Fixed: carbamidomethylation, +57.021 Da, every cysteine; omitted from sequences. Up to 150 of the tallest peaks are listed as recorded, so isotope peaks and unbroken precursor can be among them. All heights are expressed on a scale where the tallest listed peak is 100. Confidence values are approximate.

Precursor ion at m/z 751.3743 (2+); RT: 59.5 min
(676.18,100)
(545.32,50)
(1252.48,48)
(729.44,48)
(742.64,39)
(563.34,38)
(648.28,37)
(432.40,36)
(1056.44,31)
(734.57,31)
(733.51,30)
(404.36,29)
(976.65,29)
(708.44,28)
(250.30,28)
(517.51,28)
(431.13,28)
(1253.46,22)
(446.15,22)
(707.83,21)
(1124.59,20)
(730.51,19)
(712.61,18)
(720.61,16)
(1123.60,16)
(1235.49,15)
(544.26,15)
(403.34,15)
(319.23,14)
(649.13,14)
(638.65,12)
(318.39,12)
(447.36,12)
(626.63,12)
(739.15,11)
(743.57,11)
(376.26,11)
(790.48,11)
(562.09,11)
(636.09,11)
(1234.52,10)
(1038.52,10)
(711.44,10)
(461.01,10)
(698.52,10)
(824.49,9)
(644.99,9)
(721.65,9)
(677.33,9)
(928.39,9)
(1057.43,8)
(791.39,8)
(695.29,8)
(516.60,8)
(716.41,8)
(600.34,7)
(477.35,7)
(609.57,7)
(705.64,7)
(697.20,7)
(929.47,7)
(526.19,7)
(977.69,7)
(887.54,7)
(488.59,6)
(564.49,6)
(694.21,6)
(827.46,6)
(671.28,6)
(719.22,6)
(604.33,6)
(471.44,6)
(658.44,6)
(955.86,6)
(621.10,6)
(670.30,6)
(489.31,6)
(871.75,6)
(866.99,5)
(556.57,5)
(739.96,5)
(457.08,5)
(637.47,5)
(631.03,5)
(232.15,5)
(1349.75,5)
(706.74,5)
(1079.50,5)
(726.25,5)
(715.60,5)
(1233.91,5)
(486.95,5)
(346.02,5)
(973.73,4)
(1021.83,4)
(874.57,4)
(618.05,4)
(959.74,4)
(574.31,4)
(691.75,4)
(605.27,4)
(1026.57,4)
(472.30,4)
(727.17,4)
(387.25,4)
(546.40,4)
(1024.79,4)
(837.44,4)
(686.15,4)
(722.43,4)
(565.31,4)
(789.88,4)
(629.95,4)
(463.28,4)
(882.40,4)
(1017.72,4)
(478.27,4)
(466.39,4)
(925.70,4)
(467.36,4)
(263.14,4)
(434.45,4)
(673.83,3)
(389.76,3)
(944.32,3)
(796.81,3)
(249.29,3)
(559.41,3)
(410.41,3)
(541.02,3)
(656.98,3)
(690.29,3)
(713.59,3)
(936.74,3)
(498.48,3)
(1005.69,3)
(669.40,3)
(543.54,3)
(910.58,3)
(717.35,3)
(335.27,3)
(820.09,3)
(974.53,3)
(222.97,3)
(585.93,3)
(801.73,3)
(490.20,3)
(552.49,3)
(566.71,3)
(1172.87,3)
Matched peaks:
y2	250.30
y4	446.15
b4	526.19
y5	574.31
y10^2+	626.63
y6-17	658.44
b5-17	695.29
y11^2+	707.83
parent-18^2+	742.64
y7	790.48
b6	827.46
b7	928.39
y8	976.65
y8 M+1	977.69
b8-18	1038.52
b8	1056.44
b8 M+1	1057.43
y9	1123.60
b10-18 or y10-17	1234.52
b10-17	1235.49
b10	1252.48
b10 M+1	1253.46
b11	1349.75
Proposed peptides: {"SYQFWDTQPVPK(+6.02)": "99%"}
Modifications: a heavy SILAC label on K12; Molecular formula: C65[13C]6H98N16O20; Monoisotopic mass: 1500.7345 Da; Matched intensity: 24%; Backbone bonds with an ion: 10 of 11; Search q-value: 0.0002; Source protein: Glycylpeptide N-tetradecanoyltransferase 1 (Nmt1, O70310); Position in protein: 116-127

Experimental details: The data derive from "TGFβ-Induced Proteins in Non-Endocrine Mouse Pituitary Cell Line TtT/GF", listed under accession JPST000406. Sampled organism(s): Mus musculus. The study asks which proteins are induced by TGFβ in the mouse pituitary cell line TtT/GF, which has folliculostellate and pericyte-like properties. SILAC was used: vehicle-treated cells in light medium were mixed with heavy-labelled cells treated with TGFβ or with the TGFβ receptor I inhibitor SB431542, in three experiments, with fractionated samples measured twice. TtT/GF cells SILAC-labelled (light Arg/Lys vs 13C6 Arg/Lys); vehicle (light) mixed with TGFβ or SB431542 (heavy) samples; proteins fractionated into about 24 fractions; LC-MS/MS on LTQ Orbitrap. Experimental condition: strain: TtT/GF; material: cultured cells; silac mix: vehicle (light) and SB431542 TGFβ receptor I inhibitor (heavy); fraction: fraction 24. The sample was digested using trypsin. Measurements were performed with LTQ Orbitrap as the instrument. Fragment masses are of low resolution, good to about 0.5 m/z.